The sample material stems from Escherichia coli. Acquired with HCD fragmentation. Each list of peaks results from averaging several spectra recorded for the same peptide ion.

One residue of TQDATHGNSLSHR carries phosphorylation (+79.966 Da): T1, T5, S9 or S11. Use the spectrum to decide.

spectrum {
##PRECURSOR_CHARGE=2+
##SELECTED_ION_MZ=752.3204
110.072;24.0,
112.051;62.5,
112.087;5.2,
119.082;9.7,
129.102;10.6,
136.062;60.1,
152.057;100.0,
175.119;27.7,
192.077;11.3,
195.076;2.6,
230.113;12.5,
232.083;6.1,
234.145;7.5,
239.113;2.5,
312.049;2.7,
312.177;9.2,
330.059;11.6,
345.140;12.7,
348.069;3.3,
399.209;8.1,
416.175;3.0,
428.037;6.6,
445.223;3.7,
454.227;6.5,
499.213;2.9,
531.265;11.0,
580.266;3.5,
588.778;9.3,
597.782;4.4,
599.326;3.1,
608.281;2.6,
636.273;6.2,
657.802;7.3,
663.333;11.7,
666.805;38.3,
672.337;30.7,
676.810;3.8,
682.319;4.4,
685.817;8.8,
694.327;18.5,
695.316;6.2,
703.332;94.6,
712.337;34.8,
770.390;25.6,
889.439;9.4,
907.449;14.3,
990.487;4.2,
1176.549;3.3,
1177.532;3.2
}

The ions b2+ at 230.113, b3+ at 345.140 and b4+ at 416.175 fit T5 and not T1. What is seen for y8++ at 454.227, y7+ at 770.390 and y8+ at 907.449 fits T5 and does not fit S9. Take y3+ at 399.209, y7+ at 770.390 and y8+ at 907.449: this evidence fits T5 and not S11. Localized to T5: TQDAT[Phospho]HGNSLSHR.

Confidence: 99%
Annotation:
ion	m/z
parent-H3PO4++	703.332
y1+	175.119
y7+	770.390
imm. H	110.072
y8+	907.449
b3+	345.140
b2+	230.113
y10-H3PO4++	531.265
y8-H2O+	889.439
y11-H3PO4++	588.778
y2+	312.177
y3+	399.209
y8++	454.227
b6-H3PO4+	636.273
imm. R-NH3	112.087
y9-H3PO4+	990.487
y8-H2O++	445.223
y11-H3PO4+	1176.549
y5+	599.326
b4+	416.175
b5-H3PO4+	499.213